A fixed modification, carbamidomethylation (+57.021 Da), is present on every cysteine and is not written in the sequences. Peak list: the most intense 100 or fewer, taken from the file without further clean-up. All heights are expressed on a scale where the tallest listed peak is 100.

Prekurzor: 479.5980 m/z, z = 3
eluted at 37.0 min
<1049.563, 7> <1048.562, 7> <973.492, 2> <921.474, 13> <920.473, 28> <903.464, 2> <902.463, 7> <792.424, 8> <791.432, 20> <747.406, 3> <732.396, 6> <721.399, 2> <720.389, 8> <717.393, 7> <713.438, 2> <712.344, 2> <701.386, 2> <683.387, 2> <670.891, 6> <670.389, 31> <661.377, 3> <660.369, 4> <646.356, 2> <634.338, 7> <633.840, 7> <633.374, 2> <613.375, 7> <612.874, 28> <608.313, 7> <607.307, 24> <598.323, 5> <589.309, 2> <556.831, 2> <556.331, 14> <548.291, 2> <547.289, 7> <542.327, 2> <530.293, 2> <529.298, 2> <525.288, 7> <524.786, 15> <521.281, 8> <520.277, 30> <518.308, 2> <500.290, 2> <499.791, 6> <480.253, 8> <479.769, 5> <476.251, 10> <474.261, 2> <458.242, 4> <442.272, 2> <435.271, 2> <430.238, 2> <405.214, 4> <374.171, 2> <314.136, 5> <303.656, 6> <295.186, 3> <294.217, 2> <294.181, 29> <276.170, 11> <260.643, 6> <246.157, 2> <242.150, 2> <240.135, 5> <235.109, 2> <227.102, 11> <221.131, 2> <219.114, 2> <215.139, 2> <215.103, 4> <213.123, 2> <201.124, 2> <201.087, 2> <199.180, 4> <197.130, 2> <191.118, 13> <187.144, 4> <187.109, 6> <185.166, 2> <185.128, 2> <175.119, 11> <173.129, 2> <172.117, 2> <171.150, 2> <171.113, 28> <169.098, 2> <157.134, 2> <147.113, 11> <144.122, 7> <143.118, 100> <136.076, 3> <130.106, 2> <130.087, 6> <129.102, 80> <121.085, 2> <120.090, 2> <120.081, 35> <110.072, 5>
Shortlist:
- AVAFKEALSPEFK: 99%
PTMs: none
Error: +0.7 ppm
Stretches of unproven order: A1-V2, P10-E11
Interpreted peaks:
- imm. F, 120.081
- imm. F M+1, 121.085
- y1-H2O, 129.102
- y1-NH3, 130.087
- y1-H2O M+1, 130.106
- a2, 143.118
- a2 M+1, 144.122
- y1, 147.113
- internal AL-CO, 157.134
- b2, 171.113
- b2 M+1, 172.117
- internal LS-CO, 173.129
- internal AL, 185.128
- internal AF-CO, 191.118
- internal EA, 201.087
- internal LS, 201.124
- internal AF, 219.114
- internal PE, 227.102
- b3, 242.150
- y4^2, 260.643
- y2-H2O, 276.170
- y2, 294.181
- y2 M+1, 295.186
- internal SPE, 314.136
- internal PEF, 374.171
- y3-H2O, 405.214
- internal AFKE, 476.251
- y4, 520.277
- y4 M+1, 521.281
- y9^2, 524.786
- y9^2 M+1, 525.288
- y10^2, 598.323
- y5, 607.307
- y5 M+1, 608.313
- y11^2, 633.840
- y11^2 M+1, 634.338
- b6, 646.356
- b7, 717.393
- y6, 720.389
- y6 M+1, 721.399
- y7, 791.432
- y8-H2O, 902.463
- y8-H2O M+1, 903.464
- y8, 920.473
- y8 M+1, 921.474
- y9, 1048.562
- y9 M+1, 1049.563

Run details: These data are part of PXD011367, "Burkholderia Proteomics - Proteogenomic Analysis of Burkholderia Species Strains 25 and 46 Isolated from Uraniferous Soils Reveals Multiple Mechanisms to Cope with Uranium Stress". Sample: Burkholderia sp. H5.7(2011). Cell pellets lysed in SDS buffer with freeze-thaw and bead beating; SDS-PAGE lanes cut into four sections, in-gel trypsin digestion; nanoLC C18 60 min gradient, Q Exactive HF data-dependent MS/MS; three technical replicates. Conditions of this sample: strain: SRS-46; genome: SAMN08567954; material: cells; treatment: uranyl nitrate; dose: 1000 µM uranium; time: 1 day; medium: 4 M medium with 0.04% yeast extract. The protease used was trypsin.